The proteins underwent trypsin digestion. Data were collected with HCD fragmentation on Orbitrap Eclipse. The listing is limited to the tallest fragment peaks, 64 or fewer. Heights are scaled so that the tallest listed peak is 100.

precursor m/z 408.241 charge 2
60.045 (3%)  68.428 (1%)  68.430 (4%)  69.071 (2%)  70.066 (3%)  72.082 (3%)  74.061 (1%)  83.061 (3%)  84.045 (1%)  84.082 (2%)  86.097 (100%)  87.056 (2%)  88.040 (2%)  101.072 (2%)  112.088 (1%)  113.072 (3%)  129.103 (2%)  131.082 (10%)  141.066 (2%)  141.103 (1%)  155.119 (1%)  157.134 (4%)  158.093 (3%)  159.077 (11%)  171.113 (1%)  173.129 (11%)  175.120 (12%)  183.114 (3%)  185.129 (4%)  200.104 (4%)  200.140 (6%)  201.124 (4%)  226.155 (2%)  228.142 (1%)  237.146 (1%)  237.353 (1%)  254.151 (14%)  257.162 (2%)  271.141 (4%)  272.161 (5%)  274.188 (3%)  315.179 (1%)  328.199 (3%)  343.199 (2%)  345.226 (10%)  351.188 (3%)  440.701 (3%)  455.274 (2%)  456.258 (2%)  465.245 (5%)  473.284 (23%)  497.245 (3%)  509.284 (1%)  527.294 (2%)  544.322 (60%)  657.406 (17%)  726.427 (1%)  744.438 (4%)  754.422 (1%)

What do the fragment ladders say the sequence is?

Precursor m/z = 408.241, charge = 2+, neutral mass = 814.467 Da.

y series, C-terminal residue first, counted from water plus a proton (19.018):
y1 175.120: +156.102 = R
y2 274.188: +99.068 = V
y3 345.226: +71.038 = A
y4 473.284: +128.058 = Q
y5 544.322: +71.038 = A
y6 657.406: +113.084 = L/I
y7 744.438: +87.032 = S
Taking the last y ion from MH+ leaves 71.04 = A

Take a proton (1.007) as the start and read the b series from the N-terminus:
b2 159.077: +158.070 = possibly A + S, or G + T (order not shown)
b3 272.161: +113.084 = L/I
b4 343.199: +71.038 = A

The matched peptide reads ASIAQAVR and has a calculated mass of 814.466 Da. Telling L from I takes more than these masses.

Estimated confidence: near certain, 99%
Peak identities: 86.097 imm. L/I, 544.322 y5, 473.284 y4, 657.406 y6, 254.151 b3-H2O, 175.120 y1, 159.077 b2, 173.129 internal SI-CO, 345.226 y3, 131.082 a2, 272.161 b3, 200.104 internal AQ, 157.134 internal IA-CO, 201.124 internal SI, 744.438 y7, 271.141 internal AQA, 185.129 internal IA, 72.082 imm. V, 274.188 y2, 183.114 internal SI-H2O, 158.093 y1-NH3, 60.045 imm. S, 328.199 y3-NH3, 527.294 y5-NH3, 257.162 y2-NH3, 101.072 imm. Q, 141.066 b2-H2O, 343.199 b4, 456.258 y4-NH3, 455.274 y4-H2O, 171.113 internal AV, 237.146 y4^2, 84.045 imm. Q-NH3, 112.088 imm. R-NH3, 726.427 y7-H2O